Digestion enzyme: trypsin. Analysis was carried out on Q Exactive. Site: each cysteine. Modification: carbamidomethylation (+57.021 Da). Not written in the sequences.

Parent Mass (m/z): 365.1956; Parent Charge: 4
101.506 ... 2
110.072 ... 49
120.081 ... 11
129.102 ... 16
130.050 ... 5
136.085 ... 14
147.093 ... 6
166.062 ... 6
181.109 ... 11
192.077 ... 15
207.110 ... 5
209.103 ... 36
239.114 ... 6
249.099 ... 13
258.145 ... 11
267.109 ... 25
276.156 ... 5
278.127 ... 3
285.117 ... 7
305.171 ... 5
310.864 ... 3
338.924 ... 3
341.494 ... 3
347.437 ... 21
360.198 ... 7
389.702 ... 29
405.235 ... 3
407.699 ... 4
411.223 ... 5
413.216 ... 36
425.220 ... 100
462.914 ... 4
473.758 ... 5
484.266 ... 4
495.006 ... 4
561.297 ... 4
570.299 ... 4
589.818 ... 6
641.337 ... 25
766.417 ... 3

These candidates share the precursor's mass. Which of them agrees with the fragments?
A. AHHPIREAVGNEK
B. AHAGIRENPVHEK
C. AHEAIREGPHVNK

It is B, AHAGIRENPVHEK. Count of matched b and y ions: 3 for A, 8 for B and 2 for C.

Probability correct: 99%
Explained peaks: immonium H 110.072, y1-H2O 129.102, a2 181.109, y3++ 207.110, b2 209.103, int. HE-CO 239.114, int. HE-H2O 249.099, y2-H2O 258.145, int. HE 267.109, y2 276.156, y5++ 305.171, y12++++ 347.437, y3 413.216, b8++ 425.220, y12+++ 462.914, y10++ 589.818